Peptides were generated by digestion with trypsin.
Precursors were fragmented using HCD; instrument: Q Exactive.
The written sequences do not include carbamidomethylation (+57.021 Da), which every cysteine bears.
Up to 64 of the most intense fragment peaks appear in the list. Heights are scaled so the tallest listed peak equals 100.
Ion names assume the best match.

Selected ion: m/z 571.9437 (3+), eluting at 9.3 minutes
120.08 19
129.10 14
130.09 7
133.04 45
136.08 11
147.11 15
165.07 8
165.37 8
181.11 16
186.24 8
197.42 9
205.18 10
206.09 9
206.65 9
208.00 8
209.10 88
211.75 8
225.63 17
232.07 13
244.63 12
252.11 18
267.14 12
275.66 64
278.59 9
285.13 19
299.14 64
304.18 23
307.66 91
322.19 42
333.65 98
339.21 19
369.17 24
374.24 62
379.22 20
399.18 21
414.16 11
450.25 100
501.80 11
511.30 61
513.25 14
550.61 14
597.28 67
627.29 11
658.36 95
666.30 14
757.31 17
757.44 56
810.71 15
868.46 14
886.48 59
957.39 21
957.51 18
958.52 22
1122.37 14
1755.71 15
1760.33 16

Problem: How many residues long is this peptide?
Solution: The peptide has 14 residues.

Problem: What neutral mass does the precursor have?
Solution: (m/z − 1.00728) × 3 = 1712.809 Da.

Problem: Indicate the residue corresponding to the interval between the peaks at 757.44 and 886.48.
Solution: The two peaks differ by 129.04; this matches glutamate (E), residue mass 129.04.

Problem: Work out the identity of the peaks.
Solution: 147.11 y1 +K, 374.24 y3 +NL, 511.30 y4 +H, 658.36 y5 +F, 757.44 y6 +V, 379.22 y6^2+, 886.48 y7 +E, 957.51 y8 +A, 209.10 b2 +HA, 322.19 b3 +L, 450.25 b4 +Q, 225.63 b4^2+, 597.28 b5 +M[Oxidation], 299.14 b5^2+, 757.31 b6 +C, 957.39 b8 +AE, 129.10 y1-18, 130.09 y1-17, 868.46 y7-18, 304.18 b3-18, 181.11 a2, 550.61 precursor-64^3+, 232.07 int CA, 252.11 int HN, 285.13 int FH, 399.18 int FHN, 513.25 int EVFH, 120.08 immonium F, 133.04 immonium C(cam), 958.52 y8 iso1

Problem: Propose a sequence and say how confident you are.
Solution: HALQM[Oxidation]CAEVFHNLK
Certainty: very high, 99%

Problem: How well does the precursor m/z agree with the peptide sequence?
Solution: The mass error is -2.0 ppm, as the calculated m/z is 571.9448.

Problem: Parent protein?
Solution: Enolase (eno, A3DBQ5, Acetivibrio thermocellus), residues 180 to 193.

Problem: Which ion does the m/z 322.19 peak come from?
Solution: That's b3 at m/z 322.19, in other words the first 3 residues (HAL), charge 1+.